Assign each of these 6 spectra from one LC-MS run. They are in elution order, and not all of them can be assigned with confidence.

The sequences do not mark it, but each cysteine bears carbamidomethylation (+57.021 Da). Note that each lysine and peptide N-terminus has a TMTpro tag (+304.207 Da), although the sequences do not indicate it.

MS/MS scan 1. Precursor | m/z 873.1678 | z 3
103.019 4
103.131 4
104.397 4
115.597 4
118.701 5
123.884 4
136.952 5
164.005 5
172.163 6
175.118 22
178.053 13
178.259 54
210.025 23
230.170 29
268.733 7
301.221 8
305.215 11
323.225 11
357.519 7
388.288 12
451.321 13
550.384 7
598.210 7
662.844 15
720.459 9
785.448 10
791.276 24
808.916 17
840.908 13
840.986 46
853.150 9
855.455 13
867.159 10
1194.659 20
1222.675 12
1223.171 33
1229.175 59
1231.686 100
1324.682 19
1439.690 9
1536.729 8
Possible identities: unknown

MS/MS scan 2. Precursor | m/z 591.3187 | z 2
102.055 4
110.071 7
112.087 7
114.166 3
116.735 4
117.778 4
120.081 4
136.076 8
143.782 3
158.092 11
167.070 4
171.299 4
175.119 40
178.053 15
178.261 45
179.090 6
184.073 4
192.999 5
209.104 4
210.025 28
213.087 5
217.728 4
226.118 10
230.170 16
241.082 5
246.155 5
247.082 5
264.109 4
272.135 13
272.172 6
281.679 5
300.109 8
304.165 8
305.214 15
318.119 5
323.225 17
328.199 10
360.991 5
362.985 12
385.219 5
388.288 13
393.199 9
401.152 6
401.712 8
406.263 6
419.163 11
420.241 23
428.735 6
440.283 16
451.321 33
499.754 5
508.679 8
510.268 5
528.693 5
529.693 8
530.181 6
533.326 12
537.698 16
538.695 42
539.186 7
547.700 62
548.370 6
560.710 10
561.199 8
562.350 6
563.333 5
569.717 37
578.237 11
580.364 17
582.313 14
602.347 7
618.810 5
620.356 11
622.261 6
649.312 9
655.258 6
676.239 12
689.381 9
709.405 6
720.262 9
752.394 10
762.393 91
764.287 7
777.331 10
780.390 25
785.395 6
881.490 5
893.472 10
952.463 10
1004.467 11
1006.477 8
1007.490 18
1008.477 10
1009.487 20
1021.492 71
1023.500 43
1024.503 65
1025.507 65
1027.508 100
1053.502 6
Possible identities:
1) DISCLNR, 80%
2) something unlisted, 20%
Peaks accounted for: 112.09 immonium R-17 | 158.09 y1-17 | 175.12 y1 | 272.14 y2-17 | 305.21 intact tag | 385.22 y3-17 | 420.24 b1 | 533.33 b2 | 582.31 prec-18^2 | 602.35 b3-18 | 620.36 b3 | 649.31 y5 | 752.39 a4 | 762.39 y6 | 780.39 b4 | 893.47 b5

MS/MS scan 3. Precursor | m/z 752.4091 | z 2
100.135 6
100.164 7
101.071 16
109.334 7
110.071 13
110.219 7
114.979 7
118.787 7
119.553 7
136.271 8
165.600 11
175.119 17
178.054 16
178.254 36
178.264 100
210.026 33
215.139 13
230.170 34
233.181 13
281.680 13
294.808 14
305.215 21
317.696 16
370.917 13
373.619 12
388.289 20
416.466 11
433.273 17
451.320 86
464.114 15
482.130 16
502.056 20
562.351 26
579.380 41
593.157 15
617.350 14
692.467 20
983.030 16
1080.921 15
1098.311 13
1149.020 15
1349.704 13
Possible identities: no confident match

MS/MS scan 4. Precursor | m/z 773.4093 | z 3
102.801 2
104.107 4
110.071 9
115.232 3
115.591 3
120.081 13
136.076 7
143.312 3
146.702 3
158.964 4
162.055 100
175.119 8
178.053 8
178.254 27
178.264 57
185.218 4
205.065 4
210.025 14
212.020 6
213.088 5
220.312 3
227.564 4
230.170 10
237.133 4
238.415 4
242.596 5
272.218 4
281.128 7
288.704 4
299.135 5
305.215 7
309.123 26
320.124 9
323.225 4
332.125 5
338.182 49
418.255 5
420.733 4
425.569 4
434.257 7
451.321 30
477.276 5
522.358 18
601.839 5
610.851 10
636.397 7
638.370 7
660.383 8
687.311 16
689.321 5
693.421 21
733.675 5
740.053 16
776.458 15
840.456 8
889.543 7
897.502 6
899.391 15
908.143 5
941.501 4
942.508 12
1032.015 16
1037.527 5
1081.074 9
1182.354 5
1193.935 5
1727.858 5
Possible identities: no peptide assigned

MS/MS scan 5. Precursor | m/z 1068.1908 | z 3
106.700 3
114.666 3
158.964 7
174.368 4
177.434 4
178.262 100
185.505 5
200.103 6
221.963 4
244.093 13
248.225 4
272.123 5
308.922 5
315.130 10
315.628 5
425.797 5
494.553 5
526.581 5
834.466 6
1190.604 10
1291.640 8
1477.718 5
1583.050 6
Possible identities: not identified

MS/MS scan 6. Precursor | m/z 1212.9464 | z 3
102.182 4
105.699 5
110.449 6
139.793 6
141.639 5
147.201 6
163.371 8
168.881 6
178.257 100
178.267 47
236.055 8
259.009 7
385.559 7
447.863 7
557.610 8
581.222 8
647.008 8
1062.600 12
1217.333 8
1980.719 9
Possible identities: no reliable match

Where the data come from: Source species: Mus musculus. Sample details: material: heart. Peptides were produced with trypsin as the protease. Precursors were fragmented using HCD; instrument: Orbitrap Fusion Lumos.